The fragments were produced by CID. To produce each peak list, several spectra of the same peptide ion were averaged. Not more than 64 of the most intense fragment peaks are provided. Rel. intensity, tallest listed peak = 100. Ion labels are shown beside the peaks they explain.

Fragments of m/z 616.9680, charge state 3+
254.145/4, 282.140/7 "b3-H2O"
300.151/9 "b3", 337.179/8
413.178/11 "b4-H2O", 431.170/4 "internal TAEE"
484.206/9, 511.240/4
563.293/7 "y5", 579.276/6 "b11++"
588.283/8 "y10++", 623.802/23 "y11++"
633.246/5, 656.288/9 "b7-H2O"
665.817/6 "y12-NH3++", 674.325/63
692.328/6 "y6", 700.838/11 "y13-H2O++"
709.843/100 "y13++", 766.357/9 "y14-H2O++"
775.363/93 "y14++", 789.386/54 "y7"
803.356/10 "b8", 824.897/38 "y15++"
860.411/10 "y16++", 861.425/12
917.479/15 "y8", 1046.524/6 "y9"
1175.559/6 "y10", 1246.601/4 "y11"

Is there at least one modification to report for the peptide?
No, none to report.

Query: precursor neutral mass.
Taking the proton mass 1.00728 off the m/z and then multiplying by 3 gives 1847.882 Da.

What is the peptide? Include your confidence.
EAVMATAEEKPESTVEK
How sure: 0.99
Other possibilities: n/a

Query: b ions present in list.
b3, b8 and b11.

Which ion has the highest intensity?
Ion y13++ is the peak at m/z 709.843: the last 13 residues (ATAEEKPESTVEK), charge 2+.

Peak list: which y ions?
y5, y6, y7, y8, y9, y10, y11, y13, y14, y15 and y16.

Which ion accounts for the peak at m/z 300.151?
mz=300.151; ion=b3; description=the first 3 residues (EAV), charge 1+